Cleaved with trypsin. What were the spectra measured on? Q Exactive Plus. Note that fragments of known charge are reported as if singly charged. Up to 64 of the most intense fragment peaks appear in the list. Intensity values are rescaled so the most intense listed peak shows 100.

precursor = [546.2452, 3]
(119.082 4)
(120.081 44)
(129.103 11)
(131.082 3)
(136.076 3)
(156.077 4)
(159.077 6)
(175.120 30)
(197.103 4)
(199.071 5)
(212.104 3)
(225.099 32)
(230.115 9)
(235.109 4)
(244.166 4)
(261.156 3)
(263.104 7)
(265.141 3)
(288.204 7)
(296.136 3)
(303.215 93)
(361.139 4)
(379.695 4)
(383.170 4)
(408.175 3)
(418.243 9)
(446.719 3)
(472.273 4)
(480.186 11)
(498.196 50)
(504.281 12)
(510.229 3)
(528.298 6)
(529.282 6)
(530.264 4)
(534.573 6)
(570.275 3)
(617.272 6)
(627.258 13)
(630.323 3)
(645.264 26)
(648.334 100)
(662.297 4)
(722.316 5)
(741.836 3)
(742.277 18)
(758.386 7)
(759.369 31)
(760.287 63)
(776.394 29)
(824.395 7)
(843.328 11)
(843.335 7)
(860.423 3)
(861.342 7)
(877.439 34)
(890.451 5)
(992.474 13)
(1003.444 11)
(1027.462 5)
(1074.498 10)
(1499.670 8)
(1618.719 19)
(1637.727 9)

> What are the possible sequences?
1) HSASDFDTQTEDKR | 99%

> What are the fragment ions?
175.120 y1; 303.215 y2; 418.243 y3; 648.334 y5; 776.394 y6; 877.439 y7; 992.474 y8; 570.275 y9(2+); 1499.670 y13; 225.099 b2; 296.136 b3; 383.170 b4; 498.196 b5; 645.264 b6; 760.287 b7; 861.342 b8; 530.264 y4-NH3; 265.141 y4-H2O(2+); 630.323 y5-H2O; 758.386 y6-H2O; 759.369 y6-NH3; 379.695 y6-H2O(2+); 860.423 y7-NH3; 662.297 y11-H2O(2+); 480.186 b5-H2O; 627.258 b6-H2O; 742.277 b7-H2O; 843.328 b8-H2O; 197.103 a2; 617.272 a6; 131.082 SA-CO internal; 159.077 SA internal; 212.104 TQ-H2O internal; 230.115 TQ internal; 235.109 DF-CO internal; 263.104 DF internal; 361.139 SASD internal; 120.081 imm F

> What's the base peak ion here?
At m/z 648.334 the ion is y5, which denotes the last 5 residues (TEDKR), charge 1+.

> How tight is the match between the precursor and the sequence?
From the calculated m/z, 546.2448, an error of +0.8 ppm follows.